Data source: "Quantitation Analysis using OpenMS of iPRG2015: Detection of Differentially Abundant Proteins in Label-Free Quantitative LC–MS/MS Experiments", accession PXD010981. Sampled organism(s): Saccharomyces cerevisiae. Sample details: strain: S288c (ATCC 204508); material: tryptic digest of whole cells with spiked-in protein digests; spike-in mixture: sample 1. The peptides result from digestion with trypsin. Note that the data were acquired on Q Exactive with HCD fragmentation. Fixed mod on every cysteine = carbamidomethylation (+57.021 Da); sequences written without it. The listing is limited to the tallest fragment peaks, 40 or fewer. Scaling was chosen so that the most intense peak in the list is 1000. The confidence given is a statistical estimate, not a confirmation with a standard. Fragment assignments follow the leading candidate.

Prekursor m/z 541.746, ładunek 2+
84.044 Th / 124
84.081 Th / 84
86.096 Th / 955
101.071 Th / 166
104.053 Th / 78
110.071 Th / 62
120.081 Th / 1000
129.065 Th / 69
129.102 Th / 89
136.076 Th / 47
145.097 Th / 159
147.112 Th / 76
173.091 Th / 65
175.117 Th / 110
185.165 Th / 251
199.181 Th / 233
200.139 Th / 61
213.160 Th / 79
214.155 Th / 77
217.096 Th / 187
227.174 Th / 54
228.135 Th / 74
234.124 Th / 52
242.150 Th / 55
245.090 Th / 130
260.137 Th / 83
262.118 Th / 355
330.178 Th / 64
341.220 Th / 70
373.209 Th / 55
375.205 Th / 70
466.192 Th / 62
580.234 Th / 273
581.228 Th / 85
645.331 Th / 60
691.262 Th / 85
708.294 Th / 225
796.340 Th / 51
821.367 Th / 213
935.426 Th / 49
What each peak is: 175.117 (y1), 466.192 (y3), 580.234 (y4), 708.294 (y5), 821.367 (y6), 935.426 (y7), 262.118 (b2), 375.205 (b3), 691.262 (y5-NH3), 245.090 (b2-NH3), 234.124 (a2), 200.139 (internal NL-CO), 214.155 (internal LQ-CO), 228.135 (internal NL), 242.150 (internal LQ), 84.044 (imm Q-NH3), 86.096 (imm L/I), 101.071 (imm Q), 104.053 (imm M), 120.081 (imm F)
Shortlist:
1) FNLQNCMR	secure
PTMs: only the fixed ones
Elemental formula: C44H71N15O13S2
Share of listed intensity explained: 69%
Cleavages seen: 6 of 7
Protein match: Multisite-specific tRNA:(cytosine-C(5))-methyltransferase (NCL1, P38205)
Location: 385-392
Precursor neutral mass: 1081.477 Da